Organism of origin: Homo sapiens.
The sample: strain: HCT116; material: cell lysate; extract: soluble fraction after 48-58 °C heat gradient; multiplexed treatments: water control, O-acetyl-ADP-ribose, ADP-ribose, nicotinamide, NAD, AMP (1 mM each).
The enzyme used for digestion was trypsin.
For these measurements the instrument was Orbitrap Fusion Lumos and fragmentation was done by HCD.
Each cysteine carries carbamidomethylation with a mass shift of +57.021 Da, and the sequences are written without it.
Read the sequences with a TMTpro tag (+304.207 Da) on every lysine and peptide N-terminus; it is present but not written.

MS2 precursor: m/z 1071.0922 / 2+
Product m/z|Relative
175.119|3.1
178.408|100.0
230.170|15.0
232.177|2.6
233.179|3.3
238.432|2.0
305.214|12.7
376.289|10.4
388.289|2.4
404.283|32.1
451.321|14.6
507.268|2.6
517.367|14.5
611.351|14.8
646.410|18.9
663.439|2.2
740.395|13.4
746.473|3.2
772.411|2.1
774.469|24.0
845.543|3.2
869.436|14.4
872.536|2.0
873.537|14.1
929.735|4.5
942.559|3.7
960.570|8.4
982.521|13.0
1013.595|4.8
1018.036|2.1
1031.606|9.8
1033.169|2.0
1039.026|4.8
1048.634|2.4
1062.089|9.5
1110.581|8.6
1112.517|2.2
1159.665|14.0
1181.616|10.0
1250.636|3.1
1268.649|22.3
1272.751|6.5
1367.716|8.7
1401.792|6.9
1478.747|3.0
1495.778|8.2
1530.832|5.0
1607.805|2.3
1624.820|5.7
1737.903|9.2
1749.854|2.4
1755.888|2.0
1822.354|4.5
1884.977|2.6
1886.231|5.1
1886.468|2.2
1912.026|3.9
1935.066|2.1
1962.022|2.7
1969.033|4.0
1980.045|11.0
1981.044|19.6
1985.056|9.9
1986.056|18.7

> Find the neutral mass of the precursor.
It comes to 2140.170 Da, via (m/z − 1.00728) × 2.

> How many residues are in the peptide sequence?
Number of residues: 13.

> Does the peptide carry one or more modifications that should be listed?
No, none.

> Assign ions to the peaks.
451.321,y1
611.351,y2
740.395,y3
869.436,y4
982.521,y5
1110.581,y6
1181.616,y7
1268.649,y8
1367.716,y9
1495.778,y10
1624.820,y11
1737.903,y12
404.283,b1
517.367,b2
646.410,b3
774.469,b4
873.537,b5
960.570,b6
1031.606,b7
1159.665,b8
1272.751,b9
1401.792,b10
1530.832,b11
1250.636,y8-H2O
1478.747,y10-NH3
1607.805,y11-NH3
942.559,b6-H2O
1013.595,b7-H2O
376.289,a1
746.473,a4
845.543,a5
1062.089,p-H2O(2+)
305.214,cleaved tag

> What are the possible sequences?
VLEQVSAQLEECK
Posterior probability: 0.99

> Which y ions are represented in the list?
y1, y2, y3, y4, y5, y6, y7, y8, y9, y10, y11 and y12.

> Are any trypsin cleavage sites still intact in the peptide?
No missed sites.

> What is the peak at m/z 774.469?
The ion b4 accounts for m/z 774.469: the first 4 residues (VLEQ), charge 1+.